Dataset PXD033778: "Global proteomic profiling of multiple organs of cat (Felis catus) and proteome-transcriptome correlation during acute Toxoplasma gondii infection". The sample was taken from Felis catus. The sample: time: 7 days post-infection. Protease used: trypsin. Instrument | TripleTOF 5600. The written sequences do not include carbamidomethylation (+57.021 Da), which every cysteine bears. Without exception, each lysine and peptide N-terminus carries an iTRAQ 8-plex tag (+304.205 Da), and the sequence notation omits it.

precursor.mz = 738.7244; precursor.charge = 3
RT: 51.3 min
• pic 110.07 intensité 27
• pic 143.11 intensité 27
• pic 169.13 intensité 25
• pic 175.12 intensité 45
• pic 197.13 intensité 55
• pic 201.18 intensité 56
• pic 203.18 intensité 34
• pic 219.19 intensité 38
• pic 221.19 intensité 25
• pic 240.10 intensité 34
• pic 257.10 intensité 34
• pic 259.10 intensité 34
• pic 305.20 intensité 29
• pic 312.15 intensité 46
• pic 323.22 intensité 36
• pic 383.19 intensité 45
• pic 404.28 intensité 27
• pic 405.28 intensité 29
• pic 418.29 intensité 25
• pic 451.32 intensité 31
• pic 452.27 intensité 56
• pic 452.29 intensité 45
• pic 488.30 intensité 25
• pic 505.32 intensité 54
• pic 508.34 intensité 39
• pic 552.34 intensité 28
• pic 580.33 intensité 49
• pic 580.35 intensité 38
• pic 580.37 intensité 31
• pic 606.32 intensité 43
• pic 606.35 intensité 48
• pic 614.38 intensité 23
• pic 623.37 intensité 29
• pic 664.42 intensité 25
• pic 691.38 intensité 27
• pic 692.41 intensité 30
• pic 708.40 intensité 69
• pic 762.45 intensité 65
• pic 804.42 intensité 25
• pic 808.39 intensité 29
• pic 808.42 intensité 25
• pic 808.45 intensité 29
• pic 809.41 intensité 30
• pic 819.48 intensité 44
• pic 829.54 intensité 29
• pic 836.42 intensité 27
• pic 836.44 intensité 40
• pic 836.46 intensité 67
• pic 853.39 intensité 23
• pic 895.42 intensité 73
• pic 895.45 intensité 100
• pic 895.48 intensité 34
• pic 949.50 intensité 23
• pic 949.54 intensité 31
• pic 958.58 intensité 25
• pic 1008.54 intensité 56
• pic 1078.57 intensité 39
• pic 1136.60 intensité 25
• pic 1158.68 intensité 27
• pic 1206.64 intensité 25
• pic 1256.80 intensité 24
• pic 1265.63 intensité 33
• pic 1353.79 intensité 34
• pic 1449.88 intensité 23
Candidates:
#1 FQQQLEQLSAMGFLNR, probability 99%
Molecular formula: C91[13C]7H156N27[15N]O28S
Calculated mass: 2213.1570 Da
Matched intensity: 29%
Cleavages seen: 10 of 15
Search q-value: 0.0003
From protein: Ubiquitin-like domain-containing protein (UBQLN1, A0ABI7WJ91)
Organism: Felis catus
Order taken from the database: A10-N15
Assigned peaks: 175.12: y1, 452.29: b1, 552.34: a2, 580.33: b2, 691.38: b3-NH3, 708.40: b3, 808.42: y7, 809.41: y14-NH3 2+, 836.46: b4, 895.45: y8, 949.54: b5, 1008.54: y9, 1078.57: b6, 1136.60: y10, 1206.64: b7, 1265.63: y11